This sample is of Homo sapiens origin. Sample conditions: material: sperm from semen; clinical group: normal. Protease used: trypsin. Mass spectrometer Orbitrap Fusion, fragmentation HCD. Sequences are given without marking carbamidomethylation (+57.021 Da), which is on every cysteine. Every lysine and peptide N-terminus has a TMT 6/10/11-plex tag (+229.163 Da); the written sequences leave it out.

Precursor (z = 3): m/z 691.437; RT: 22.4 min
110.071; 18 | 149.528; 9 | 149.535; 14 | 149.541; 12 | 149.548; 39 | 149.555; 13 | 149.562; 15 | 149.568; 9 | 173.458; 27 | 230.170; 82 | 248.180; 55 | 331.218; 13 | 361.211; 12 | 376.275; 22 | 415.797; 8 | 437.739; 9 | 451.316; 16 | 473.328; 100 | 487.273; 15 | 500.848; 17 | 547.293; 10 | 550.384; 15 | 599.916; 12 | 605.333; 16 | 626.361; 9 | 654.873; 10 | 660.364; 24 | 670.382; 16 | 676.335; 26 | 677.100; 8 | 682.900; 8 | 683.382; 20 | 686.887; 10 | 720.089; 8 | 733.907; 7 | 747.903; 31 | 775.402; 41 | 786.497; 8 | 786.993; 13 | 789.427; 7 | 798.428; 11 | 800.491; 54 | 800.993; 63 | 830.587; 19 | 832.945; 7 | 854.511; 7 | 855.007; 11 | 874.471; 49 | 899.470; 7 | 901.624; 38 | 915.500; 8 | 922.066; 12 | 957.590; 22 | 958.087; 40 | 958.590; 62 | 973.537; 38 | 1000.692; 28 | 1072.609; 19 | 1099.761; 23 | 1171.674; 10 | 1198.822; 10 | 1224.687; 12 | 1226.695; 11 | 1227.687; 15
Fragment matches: y1 = 376.275, y2 = 473.328, y3 = 830.587, y3++ = 415.797, y4 = 901.624, y4++ = 451.316, y5 = 1000.692, y5++ = 500.848, y6 = 1099.761, y6++ = 550.384, y7 = 1198.822, y7++ = 599.916, b1 = 331.218, b3 = 547.293, b4 = 676.335, b5 = 775.402, b6 = 874.471, b7 = 973.537, b8 = 1072.609, b9 = 1171.674, b11++ = 800.491, cleaved tag = 230.170, b11++ M+1 = 800.993
Sequence: TSEEVVVVVAKPK
Chance of being right: 0.99
Molecular formula: C86[13C]12H169N18[15N]3O26
Calculated mass: 2071.2861 Da
Bond coverage: 11 of 12
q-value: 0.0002
Protein match: Protein disulfide-isomerase-like protein of the testis (PDILT, Q8N807)
Protein positions: 557-569
Observed mass: 2071.289 Da